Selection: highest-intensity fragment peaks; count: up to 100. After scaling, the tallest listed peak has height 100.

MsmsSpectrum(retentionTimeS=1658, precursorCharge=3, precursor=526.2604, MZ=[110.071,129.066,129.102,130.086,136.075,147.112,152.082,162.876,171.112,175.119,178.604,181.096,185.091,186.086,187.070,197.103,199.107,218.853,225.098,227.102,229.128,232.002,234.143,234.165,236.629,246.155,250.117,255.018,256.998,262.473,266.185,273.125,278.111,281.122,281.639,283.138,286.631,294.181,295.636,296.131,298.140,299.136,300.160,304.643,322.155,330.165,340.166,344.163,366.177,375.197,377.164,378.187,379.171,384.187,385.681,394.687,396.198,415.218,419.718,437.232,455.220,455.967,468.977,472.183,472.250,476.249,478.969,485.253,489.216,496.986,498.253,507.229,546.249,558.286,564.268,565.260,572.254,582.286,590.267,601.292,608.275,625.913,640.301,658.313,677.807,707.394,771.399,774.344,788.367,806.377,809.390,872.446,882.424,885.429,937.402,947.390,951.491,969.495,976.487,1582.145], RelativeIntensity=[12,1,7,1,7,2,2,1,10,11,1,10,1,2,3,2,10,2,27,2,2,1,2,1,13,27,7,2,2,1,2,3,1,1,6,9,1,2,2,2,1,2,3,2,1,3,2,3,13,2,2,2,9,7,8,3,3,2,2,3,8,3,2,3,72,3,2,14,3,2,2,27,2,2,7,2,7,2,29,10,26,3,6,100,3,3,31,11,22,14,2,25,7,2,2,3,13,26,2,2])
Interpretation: HSPGQTPTLGQ[+0.9840]PEAR
Chance of being right: 0.99
Modifications: deamidation on Q11
Elemental formula: C66H105N21O24
Calculated mass: 1575.7641 Da
Precursor error: -3.0 ppm
Intensity explained: 78%
Cleavages seen: 12 of 14
Precursor neutral mass: 1575.759 Da
Peaks accounted for:
mz,ion
658.313,y6
472.250,y4
771.399,y7
590.267,b6-H2O
507.229,b5
225.098,b2
246.155,y2
969.495,y9
608.275,b6
872.446,y8
788.367,b8-H2O
485.253,y9(2+)
806.377,b8
236.629,y4(2+)
951.491,y9-H2O
110.071,Imm-H
175.119,y1
199.107,int TP
181.096,int TP-H2O
601.292,y5
171.112,int LG
379.171,b4
283.138,int PGQ
455.220,y4-NH3
384.187,int PGQT
640.301,y6-H2O
476.249,y9-H2O(2+)
394.687,b8-H2O(2+)
489.216,b5-H2O
344.163,b7-H2O(2+)
187.070,int GQ[+0.9840]
227.102,int Q[+0.9840]P
375.197,y3
304.643,b6(2+)
976.487,b10
229.128,y2-NH3
582.286,int PGQTPT
498.253,int PTLGQ[+0.9840]
295.636,b6-H2O(2+)
186.086,int GQ
197.103,a2
296.131,b6-NH3(2+)
298.140,int PEA
185.091,int SP

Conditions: Sample species: Homo sapiens. Precursors were fragmented using HCD.